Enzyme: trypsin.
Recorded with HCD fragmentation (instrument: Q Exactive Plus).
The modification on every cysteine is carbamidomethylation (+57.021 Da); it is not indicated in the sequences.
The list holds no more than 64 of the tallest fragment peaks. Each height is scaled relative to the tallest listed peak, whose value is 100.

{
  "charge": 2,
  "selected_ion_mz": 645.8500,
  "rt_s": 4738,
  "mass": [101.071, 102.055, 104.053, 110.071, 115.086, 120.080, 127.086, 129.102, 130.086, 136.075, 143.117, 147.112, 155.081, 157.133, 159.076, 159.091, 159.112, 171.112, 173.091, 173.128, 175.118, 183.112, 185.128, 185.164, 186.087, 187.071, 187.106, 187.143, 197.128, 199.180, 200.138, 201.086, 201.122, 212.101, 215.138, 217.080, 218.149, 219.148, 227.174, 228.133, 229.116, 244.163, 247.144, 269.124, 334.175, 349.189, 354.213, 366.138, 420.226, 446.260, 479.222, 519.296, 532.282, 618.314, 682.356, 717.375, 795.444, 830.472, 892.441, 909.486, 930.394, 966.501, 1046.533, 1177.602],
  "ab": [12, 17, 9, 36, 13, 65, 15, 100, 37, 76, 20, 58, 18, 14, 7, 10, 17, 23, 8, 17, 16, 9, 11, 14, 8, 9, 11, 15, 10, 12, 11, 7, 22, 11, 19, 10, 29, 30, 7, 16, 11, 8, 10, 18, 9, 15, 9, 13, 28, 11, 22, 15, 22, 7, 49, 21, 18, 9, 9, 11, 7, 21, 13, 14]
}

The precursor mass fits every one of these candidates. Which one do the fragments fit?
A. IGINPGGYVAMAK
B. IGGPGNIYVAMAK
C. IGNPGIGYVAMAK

IGGPGNIYVAMAK, candidate B. How many b and y ions match? 8 for A, 13 for B and 9 for C.

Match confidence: 99%
Annotated peaks: y1 at 147.112, y2 at 218.149, y3 at 349.189, y4 at 420.226, y5 at 519.296, y6 at 682.356, y7 at 795.444, y8 at 909.486, y9 at 966.501, y10++ at 532.282, y12 at 1177.602, b2 at 171.112, b3 at 228.133, y1-H2O at 129.102, y1-NH3 at 130.086, y2-NH3 at 201.122, y10-NH3 at 1046.533, b6-NH3 at 479.222, a2 at 143.117, a3 at 200.138, int GP-CO at 127.086, int GP at 155.081, int GGP at 212.101, int PGN at 269.124, int YVA at 334.175, imm M at 104.053, imm Y at 136.075